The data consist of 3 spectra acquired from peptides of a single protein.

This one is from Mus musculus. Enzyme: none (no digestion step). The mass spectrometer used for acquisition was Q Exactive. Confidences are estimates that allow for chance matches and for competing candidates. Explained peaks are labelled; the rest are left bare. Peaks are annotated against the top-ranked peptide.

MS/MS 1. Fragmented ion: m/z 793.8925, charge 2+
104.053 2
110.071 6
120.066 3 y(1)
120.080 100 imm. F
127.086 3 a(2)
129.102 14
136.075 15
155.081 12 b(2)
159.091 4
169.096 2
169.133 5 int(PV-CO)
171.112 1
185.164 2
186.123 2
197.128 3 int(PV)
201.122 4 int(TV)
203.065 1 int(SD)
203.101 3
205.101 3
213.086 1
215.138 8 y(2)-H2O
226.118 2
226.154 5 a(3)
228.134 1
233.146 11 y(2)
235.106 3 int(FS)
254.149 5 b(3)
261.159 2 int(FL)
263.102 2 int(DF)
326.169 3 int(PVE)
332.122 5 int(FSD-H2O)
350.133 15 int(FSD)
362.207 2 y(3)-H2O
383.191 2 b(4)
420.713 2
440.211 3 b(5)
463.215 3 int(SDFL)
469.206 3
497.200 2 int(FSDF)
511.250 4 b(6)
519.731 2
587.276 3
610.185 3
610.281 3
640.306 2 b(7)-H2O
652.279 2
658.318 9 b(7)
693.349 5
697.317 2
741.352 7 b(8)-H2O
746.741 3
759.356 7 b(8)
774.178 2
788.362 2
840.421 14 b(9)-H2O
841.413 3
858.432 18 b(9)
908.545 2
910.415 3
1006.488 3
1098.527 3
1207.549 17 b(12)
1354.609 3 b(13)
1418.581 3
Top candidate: GPVEGAFTVFSDFLT
Confidence in the match: firm

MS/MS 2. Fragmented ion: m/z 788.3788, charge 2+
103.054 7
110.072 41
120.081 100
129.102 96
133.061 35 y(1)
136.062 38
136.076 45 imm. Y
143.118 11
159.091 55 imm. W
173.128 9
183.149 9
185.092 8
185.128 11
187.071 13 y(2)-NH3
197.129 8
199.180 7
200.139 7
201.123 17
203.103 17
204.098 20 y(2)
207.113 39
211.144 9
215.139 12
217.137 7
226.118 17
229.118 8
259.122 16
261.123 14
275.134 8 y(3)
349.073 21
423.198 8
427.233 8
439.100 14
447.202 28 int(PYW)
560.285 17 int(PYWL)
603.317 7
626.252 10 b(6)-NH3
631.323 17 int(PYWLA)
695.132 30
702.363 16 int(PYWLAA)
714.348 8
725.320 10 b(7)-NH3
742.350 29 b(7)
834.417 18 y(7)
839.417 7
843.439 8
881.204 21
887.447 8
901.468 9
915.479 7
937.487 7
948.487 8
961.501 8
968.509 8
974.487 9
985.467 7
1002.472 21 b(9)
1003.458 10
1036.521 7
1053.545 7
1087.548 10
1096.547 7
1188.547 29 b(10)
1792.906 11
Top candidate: WGVENGVPYWLAAN
Confidence in the match: good

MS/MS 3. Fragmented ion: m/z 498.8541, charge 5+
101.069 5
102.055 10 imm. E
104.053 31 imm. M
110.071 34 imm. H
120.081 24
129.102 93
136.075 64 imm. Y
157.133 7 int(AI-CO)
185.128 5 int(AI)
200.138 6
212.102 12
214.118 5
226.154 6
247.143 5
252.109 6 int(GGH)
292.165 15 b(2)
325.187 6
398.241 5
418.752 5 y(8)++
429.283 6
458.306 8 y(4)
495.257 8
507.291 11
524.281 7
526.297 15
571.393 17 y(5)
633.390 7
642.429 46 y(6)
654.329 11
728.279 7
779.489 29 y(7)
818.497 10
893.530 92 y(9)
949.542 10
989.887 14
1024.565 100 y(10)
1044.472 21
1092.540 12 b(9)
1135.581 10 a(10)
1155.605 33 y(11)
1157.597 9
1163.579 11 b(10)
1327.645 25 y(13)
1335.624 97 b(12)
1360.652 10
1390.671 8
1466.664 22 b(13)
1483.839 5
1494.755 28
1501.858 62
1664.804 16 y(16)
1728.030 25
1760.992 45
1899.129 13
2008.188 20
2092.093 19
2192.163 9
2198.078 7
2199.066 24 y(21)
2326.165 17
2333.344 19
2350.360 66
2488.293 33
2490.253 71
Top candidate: YKSGVYKHEAGDMMGGHAIRILG
Confidence in the match: firm

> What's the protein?
Cathepsin B (Ctsb, P10605).

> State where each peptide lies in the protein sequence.
GPVEGAFTVFSDFLT (247-261), YKSGVYKHEAGDMMGGHAIRILG (262-284), WGVENGVPYWLAAN (285-298).

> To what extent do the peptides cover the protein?
Together they cover 52 out of 339 residues (15%).